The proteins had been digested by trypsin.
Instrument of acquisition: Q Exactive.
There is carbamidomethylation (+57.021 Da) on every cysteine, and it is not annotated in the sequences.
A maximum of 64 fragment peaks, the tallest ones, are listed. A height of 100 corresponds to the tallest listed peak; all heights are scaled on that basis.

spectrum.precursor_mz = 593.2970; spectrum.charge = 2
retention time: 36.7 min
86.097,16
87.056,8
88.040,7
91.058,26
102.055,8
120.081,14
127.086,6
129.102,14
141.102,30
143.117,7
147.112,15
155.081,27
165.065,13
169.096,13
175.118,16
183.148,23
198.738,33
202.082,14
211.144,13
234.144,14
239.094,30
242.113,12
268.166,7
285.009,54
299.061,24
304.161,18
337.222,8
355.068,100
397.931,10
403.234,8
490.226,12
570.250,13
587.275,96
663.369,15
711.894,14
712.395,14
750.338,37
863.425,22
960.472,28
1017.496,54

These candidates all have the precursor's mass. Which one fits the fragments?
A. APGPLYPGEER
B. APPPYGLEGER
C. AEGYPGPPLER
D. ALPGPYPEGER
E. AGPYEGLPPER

A

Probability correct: 99%
Fragment matches: 175.12 is y1 | 304.16 is y2 | 490.23 is y4 | 587.28 is y5 | 750.34 is y6 | 863.43 is y7 | 960.47 is y8 | 1017.50 is y9 | 169.10 is b2 | 570.25 is y5-NH3 | 141.10 is a2 | 268.17 is internal-GPL | 86.10 is immonium L/I | 102.06 is immonium E